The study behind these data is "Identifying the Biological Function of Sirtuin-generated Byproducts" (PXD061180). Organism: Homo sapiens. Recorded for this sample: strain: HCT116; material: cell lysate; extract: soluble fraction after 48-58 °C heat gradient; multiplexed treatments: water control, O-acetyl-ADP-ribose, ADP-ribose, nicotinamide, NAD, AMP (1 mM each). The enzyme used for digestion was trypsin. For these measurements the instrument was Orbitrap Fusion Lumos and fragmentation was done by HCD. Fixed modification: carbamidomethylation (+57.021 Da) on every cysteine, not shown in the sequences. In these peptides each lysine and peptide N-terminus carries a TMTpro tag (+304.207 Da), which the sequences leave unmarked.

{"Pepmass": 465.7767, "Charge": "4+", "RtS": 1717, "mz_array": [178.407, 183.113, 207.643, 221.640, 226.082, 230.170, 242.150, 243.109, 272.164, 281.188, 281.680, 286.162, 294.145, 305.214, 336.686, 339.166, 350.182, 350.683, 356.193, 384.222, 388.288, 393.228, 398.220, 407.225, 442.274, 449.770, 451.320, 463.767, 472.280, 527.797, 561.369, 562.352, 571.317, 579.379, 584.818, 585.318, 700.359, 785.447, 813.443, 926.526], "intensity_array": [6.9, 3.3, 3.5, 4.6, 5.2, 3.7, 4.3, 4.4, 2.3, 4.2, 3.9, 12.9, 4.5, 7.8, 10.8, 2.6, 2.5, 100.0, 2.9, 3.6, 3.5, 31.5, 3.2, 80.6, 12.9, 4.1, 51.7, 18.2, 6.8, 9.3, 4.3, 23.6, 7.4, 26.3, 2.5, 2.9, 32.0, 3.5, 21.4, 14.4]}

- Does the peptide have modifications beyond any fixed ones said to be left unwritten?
  The answer is no.

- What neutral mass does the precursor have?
  (m/z − 1.00728) × 4 = 1859.078 Da.

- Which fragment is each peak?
  y1 +K 451.320, y2 +Q 579.379, b1 +H 442.274, b1++ 221.640, b2 +E 571.317, b2++ 286.162, b3 +E 700.359, b3++ 350.683, b4 +I 813.443, b4++ 407.225, b5 +L 926.526, b5++ 463.767, b6++ +Q 527.797, b7++ +N 584.818, y2-H2O 561.369, y2-NH3 562.352, y2-NH3++ 281.680, b4-H2O++ 398.220, a4 785.447, internal LQ 242.150, internal QN 243.109, internal LQN 356.193, intact tag 305.214, b7++ iso1 585.318

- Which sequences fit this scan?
  HEEILQNLQK (prob. 0.99)

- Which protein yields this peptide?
  CAP-Gly domain-containing linker protein 1 (CLIP1, P30622), residues 1040 to 1049.

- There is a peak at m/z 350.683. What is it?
  The m/z 350.683 peak is b3++, meaning the first 3 residues (HEE), charge 2+.

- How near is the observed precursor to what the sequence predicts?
  Theoretical m/z = 465.7763, thus error = +0.8 ppm.

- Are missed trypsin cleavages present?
  Count: 0.